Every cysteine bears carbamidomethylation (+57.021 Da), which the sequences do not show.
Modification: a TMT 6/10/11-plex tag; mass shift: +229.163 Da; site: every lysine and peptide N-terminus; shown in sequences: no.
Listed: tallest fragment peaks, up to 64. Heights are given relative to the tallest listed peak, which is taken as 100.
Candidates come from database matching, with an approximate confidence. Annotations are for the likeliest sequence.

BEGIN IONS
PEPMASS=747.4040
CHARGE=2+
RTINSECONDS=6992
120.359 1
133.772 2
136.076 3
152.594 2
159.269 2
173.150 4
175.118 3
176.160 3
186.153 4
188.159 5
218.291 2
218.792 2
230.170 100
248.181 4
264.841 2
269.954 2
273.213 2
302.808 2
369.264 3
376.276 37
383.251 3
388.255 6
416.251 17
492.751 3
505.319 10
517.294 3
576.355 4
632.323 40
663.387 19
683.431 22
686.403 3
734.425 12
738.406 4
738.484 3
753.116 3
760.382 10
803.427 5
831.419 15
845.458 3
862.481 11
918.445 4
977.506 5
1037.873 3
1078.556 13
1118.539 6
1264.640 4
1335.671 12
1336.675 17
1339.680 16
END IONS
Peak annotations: 376.276 = y(1); 505.319 = y(2); 576.355 = y(3); 663.387 = y(4); 734.425 = y(5); 862.481 = y(6); 977.506 = y(7); 1078.556 = y(8); 416.251 = b(1); 517.294 = b(2); 632.323 = b(3); 760.382 = b(4); 831.419 = b(5); 918.445 = b(6); 1118.539 = b(8); 845.458 = y(6)-NH3; 388.255 = a(1); 803.427 = a(5); 230.170 = cleaved tag
Peptide: WTDQASAEK (very high, 99%)
PTMs: only the fixed ones; Cleavages seen: 8 of 8; Protein: Biorientation of chromosomes in cell division protein 1-like 1 (BOD1L1, Q8NFC6); Protein positions: 2613-2621; Precursor neutral mass: 1492.793 Da

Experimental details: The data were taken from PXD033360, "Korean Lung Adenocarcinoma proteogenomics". The sample comes from Homo sapiens. Experimental condition: material: lung tissue; clinical group: never-smoker lung adenocarcinoma without EGFR or ALK alteration; extract: tryptic peptides, high-pH reversed-phase fraction, global proteome; fraction: 13. Digestion: trypsin. For these measurements the instrument was Q Exactive and fragmentation was done by HCD.